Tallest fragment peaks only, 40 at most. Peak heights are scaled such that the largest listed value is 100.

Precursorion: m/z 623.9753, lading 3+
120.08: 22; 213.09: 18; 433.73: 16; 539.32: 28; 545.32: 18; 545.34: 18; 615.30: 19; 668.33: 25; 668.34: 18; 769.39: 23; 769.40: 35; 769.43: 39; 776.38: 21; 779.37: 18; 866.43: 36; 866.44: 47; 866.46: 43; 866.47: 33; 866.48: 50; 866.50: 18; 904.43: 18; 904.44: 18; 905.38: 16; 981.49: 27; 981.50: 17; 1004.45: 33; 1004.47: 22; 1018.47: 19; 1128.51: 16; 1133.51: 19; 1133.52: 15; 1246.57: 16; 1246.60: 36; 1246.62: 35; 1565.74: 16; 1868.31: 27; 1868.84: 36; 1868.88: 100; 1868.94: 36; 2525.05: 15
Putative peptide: VPSGNMGVFDPTEIHNR
Probability: 90%
Elemental formula: C80H124N24O26S; Monoisotopic mass: 1868.8839 Da; Protein: Protein cornichon homolog 4 (CNIH4, Q9P003); Neutral mass: 1868.904 Da; Order not fixed by the main ion series: V1-V8, I14-R17
Matched peaks: imm. F (120.08), y7 2+ (433.73), y4 (539.32), y5 (668.34), y6 (769.40), y7 (866.44), y8 (981.49), b10 (1004.45), y9 (1128.51)

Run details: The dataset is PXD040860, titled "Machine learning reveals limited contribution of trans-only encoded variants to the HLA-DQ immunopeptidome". The analysed material came from Homo sapiens. Digestion protocol: none (no protease). The mass spectrometer used for acquisition was TripleTOF 5600.